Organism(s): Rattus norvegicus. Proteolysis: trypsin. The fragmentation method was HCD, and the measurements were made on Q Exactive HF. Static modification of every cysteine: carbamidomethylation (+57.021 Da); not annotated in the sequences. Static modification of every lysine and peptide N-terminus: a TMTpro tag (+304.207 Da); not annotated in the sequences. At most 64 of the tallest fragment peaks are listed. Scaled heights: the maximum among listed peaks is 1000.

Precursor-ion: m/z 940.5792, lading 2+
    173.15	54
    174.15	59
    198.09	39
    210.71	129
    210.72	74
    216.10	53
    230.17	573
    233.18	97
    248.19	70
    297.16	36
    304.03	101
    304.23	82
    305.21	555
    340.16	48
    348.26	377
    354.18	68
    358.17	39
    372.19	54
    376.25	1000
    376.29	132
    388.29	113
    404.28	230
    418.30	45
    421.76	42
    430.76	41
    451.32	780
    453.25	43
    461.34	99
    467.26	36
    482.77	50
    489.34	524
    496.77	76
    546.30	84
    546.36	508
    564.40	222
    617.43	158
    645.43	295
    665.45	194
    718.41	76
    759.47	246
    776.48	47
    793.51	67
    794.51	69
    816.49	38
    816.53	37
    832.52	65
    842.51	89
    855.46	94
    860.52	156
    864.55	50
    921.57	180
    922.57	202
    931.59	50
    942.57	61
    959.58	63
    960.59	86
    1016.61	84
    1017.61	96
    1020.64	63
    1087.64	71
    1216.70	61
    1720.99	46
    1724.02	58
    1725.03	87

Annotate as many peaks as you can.
| m/z | ion |
|---|---|
| 451.32 | y1+ +K |
| 564.40 | y2+ +L |
| 665.45 | y3+ +T |
| 793.51 | y4+ +Q |
| 864.55 | y5+ +A |
| 921.57 | y6+ +G |
| 1020.64 | y7+ +V |
| 376.25 | b1+ +A |
| 489.34 | b2+ +L |
| 546.36 | b3+ +G |
| 645.43 | b4+ +V |
| 759.47 | b5+ +N |
| 860.52 | b6+ +T |
| 959.58 | b7+ +V |
| 1016.61 | b8+ +G |
| 1087.64 | b9+ +A |
| 776.48 | y4-NH3+ |
| 842.51 | b6-H2O+ |
| 348.26 | a1+ |
| 461.34 | a2+ |
| 617.43 | a4+ |
| 832.52 | a6+ |
| 931.59 | a7+ |
| 198.09 | int. NT-H2O |
| 216.10 | int. NT |
| 358.17 | int. GAQT |
| 372.19 | int. GVNT |
| 305.21 | intact tag |
| 794.51 | y4+ isotope |
| 922.57 | y6+ isotope |
| 1017.61 | b8+ isotope |

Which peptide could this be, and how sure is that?
ALGVNTVGAQTLK
Match confidence: confident

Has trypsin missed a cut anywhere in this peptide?
None.

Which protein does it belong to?
L-serine dehydratase/L-threonine deaminase (Sds, P09367), residues 258 to 270.